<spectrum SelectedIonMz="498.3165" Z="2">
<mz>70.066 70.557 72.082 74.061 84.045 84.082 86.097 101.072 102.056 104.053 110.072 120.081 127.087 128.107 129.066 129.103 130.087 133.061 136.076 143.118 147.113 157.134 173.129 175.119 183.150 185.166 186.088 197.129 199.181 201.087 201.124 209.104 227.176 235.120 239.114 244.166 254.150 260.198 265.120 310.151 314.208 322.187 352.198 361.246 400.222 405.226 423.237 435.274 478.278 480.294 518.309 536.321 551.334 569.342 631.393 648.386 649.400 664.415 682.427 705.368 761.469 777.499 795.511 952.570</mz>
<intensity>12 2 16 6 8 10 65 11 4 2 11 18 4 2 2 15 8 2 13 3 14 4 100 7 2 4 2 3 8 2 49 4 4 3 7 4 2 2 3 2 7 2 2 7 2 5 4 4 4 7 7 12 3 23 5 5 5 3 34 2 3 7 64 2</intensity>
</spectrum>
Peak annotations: imm(V) = 72.082, a1 = 74.061, imm(K-NH3) = 84.082, imm(L/I) = 86.097, imm(H) = 110.072, y1-H2O = 129.103, y1-NH3 = 130.087, y1 = 147.113, a2 = 173.129, internal IL-CO = 199.181, b2 = 201.124, internal AH = 209.104, internal IL = 227.176, internal HT = 239.114, y2 = 260.198, internal AHT = 310.151, b3 = 314.208, internal LAH = 322.187, internal HTI = 352.198, y3 = 361.246, internal LAHT = 423.237, internal ILAH = 435.274, y4-H2O = 480.294, y5-H2O = 551.334, y5 = 569.342, y6-H2O = 664.415, y6 = 682.427, y7-H2O = 777.499, y7 = 795.511
Peptide call: TVILAHTIK
Match probability: 99%
Modifications: none | Precursor mass error: +0.9 ppm | Bonds covered: 6 of 8 | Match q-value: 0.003 | Species: Enterobacter cloacae | Observed mass: 994.618 Da | Peptide ends: one end was not made by the enzyme | Order not fixed by the main ion series: T1-V2, A5-H6

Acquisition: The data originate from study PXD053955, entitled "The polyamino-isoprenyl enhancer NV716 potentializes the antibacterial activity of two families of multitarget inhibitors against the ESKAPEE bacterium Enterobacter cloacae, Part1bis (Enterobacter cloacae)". Sample organism: Enterobacter cloacae. Experimental condition: strain: ATCC 23355; material: cell lysate; extract: streptavidin enrichment of click-labelled proteins. Protease: trypsin. Spectrometer: Q Exactive Plus. Note that fragments of known charge are reported as if singly charged.